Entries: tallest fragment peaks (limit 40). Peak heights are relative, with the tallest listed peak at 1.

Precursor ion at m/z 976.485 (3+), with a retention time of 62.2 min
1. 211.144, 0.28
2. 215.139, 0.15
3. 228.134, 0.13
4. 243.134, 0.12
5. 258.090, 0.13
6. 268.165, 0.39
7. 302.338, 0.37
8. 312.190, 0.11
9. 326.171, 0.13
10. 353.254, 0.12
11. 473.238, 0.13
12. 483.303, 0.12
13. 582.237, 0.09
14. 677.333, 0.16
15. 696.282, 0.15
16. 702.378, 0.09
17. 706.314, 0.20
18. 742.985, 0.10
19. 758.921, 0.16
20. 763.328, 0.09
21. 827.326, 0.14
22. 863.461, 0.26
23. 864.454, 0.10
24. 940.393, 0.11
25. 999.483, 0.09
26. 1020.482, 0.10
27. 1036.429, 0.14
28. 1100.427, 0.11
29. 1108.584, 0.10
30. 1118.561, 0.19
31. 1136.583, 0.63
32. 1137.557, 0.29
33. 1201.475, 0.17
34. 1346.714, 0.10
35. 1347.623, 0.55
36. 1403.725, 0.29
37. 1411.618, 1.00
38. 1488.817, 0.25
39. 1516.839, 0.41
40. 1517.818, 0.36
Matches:
1) NLVRPPADWSPIGLPLTC[Carbamidomethyl]LMNMEM[Oxidation]R, weak
2) NLVRPPADWSPIGLPLTC[Carbamidomethyl]LMNM[Oxidation]EMR, weak
Localization is not certain.
Observed mass: 2926.433 Da
Fragment assignments, taking the likeliest candidate:
- 1411.62: y(11)
- 1136.58: b(10)
- 1347.62: y(11)-CH4SO
- 1516.84: b(14)
- 268.17: internal PIG
- 1403.73: b(13)
- 211.14: internal PI
- 863.46: b(8)
- 706.31: y(11)++
- 1118.56: b(10)-H2O
- 1201.48: y(9)
- 758.92: b(14)++
- 215.14: internal LT
- 696.28: y(5)
- 827.33: y(6)
- 1036.43: y(8)-CH4SO
- 228.13: b(2)
- 483.30: b(4)
- 940.39: y(7)
- 312.19: internal PLT
- 1100.43: y(8)
- 1108.58: a(10)
- 1346.71: b(12)
- 702.38: b(13)++
- 582.24: y(4)

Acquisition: The sample is from Giardia duodenalis assemblage B. Experimental condition: strain: WBC6; material: trophozoites; genotype: wild type (untransfected); medium: modified TYI-S-33. Protease used: trypsin. MS/MS on Q Exactive HF, fragmentation by HCD.